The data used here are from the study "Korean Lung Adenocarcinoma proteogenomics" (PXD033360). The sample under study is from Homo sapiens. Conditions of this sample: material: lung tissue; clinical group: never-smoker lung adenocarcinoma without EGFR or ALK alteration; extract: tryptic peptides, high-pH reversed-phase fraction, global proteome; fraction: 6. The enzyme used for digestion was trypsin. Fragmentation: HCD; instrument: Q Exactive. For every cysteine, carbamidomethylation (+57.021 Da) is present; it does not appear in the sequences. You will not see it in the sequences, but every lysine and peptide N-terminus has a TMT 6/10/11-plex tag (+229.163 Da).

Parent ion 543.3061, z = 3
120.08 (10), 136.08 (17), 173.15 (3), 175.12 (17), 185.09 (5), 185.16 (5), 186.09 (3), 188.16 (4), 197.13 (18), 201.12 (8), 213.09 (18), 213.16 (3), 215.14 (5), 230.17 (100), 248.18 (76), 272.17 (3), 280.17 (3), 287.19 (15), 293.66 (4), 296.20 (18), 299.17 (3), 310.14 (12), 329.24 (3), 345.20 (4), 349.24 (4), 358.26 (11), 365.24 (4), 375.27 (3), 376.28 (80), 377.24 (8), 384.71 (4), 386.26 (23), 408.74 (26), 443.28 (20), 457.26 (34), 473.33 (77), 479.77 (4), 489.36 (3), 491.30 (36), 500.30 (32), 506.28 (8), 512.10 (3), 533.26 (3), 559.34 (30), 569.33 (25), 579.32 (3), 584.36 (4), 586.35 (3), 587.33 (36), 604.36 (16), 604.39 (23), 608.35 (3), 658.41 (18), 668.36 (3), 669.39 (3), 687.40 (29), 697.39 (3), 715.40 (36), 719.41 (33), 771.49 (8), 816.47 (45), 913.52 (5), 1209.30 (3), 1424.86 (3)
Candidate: GVGGSQPPDIDK [99%]
Mods: only the fixed ones; Chemical formula: C65[13C]8H120N16[15N]2O23; Calculated mass: 1626.8983 Da; Matched intensity: 63%; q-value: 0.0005; Protein: Aminopeptidase N (ANPEP, P15144); Protein positions: 141-152; Taxon: Homo sapiens; Measured neutral mass: 1626.896 Da; Order not shown by the fragments: none
Annotated peaks:
230.17 whole tag
376.28 y(1)
816.47 y(5)
715.40 b(6)
587.33 b(5)
491.30 y(2)
457.26 y(6)++
719.41 y(4)
500.30 b(4)
559.34 a(5)
687.40 a(6)
408.74 y(5)++
569.33 b(5)-H2O
604.39 y(3)
386.26 b(2)
443.28 b(3)
213.09 int. PD
287.19 b(1)
310.14 int. PPD
358.26 a(2)
913.52 y(6)
185.09 int. PD-CO
697.39 b(6)-H2O